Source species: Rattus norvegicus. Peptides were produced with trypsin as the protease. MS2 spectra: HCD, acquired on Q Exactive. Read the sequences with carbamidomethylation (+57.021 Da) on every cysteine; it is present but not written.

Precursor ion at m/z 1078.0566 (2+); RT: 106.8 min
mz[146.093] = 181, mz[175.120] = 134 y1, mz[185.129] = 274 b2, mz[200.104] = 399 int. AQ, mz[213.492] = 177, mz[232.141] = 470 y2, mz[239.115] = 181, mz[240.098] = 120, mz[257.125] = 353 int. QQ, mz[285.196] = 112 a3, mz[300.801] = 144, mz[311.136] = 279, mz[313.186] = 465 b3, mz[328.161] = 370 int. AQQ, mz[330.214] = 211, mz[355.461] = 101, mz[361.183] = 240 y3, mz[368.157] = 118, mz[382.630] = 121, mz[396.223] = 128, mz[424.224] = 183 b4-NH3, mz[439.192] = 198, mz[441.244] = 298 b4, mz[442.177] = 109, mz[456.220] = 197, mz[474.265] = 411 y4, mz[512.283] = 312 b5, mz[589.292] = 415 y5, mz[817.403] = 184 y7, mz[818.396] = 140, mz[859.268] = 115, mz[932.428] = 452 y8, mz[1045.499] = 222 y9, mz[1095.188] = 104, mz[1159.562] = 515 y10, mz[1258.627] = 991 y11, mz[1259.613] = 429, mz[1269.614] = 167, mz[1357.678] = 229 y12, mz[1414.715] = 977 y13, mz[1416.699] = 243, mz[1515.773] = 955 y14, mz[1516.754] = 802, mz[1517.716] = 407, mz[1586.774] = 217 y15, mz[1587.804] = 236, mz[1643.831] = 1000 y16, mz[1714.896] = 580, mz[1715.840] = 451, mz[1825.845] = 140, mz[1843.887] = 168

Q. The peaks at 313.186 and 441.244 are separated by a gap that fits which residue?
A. The residue matching the gap of 128.058 is glutamine (Q), residue mass 128.059.

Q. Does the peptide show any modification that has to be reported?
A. Nope.

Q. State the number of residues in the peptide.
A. 21 residues long.

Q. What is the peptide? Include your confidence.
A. LAQQAGATGVVNIDEVDLEGR
ID confidence: 99%